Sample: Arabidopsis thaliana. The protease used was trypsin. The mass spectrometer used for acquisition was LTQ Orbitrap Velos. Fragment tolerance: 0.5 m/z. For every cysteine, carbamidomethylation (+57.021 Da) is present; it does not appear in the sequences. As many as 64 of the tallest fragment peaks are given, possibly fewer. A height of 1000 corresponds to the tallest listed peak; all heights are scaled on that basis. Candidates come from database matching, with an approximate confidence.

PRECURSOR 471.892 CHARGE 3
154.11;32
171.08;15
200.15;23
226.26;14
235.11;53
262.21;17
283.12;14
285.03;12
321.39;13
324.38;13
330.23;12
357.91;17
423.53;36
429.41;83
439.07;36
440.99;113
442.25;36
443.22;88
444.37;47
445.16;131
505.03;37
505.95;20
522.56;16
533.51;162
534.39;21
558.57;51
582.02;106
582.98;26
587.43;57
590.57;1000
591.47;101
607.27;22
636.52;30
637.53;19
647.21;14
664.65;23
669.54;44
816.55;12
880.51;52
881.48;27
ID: SM[+15.9949]NGKPM[+15.9949]GGSFLR
Confidence: 98%
Alternative assignments: none in contention
Molecular formula: C58H96N18O19S2; Calculated monoisotopic mass: 1412.6541 Da; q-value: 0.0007; Precursor neutral mass: 1412.654 Da; Residues whose order the peaks leave open: P6-M7, G8-R13
Assigned peaks: y11++ at 590.57 | y10++ at 533.51 | y8++ at 440.99 | y12+++ at 443.22 | b2 at 235.11 | y8 at 880.51 | y9++ at 505.03 | y6 at 636.52 | y8 M+1 at 881.48